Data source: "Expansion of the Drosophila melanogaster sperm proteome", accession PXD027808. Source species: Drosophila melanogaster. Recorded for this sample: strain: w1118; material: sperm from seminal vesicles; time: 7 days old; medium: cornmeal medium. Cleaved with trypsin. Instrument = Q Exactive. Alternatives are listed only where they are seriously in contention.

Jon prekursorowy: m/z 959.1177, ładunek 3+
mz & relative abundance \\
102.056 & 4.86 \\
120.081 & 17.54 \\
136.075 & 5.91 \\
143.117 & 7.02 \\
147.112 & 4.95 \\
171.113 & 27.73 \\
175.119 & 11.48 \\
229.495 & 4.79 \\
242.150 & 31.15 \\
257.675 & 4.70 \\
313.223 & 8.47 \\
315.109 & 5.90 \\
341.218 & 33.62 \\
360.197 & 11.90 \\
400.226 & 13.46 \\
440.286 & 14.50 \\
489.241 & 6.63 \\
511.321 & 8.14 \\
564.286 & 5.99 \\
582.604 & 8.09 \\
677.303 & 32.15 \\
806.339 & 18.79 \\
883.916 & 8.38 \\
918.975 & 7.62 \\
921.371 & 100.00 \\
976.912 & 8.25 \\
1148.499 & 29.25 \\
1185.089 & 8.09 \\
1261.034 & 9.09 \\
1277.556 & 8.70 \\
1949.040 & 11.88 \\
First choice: AVAVVGLGQEGAGFNDLENIDEGMENAR (confidence 90%)
Mods: none | Molecular formula: C120H191N35O45S | Calculated mass: 2874.3454 Da | Precursor mass error: -4.9 ppm | Bond coverage: 11 of 27 | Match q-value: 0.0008 | Protein: Cytosol aminopeptidase (S-Lap5, Q8T4F1) | Organism: Drosophila melanogaster | Residues the ladder does not order: A1-V2, G6-E18, N19-I20, G23-M24, N26-A27
Ion assignments: imm E 102.056 | imm F 120.081 | a2+ 143.117 | b2+ 171.113 | y1+ 175.119 | b3+ 242.150 | a4+ 313.223 | b4+ 341.218 | y3+ 360.197 | b5+ 440.286 | y4+ 489.241 | y6+ 677.303 | y7+ 806.339 | y8+ 921.371 | y10+ 1148.499